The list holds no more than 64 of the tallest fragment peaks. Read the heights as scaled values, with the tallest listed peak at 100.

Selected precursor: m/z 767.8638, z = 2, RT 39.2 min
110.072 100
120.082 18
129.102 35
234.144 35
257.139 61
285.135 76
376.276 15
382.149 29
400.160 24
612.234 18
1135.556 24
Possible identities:
#1 HFDPEFTQEAVSK, 0.90
Modifications: none; Molecular formula: C69H99N17O23; Precursor mass error: +2.0 ppm; Bond coverage: 3 of 12; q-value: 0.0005; Measured neutral mass: 1533.713 Da; Order taken from the database: H1-F2, P4-V11, S12-K13
Matched peaks: 110.072 -> imm(H); 120.082 -> imm(F); 129.102 -> y1-18; 234.144 -> y2; 257.139 -> a2; 285.135 -> b2; 382.149 -> b3-18; 400.160 -> b3; 1135.556 -> y10

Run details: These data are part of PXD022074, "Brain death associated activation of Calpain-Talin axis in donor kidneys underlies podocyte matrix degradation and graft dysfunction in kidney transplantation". Sample origin: Homo sapiens. Sample details: run type: fraction series; material: kidney cortex biopsy, pooled; fraction: gel slice 15. enzyme=trypsin. Measurements were performed with Q Exactive HF as the instrument.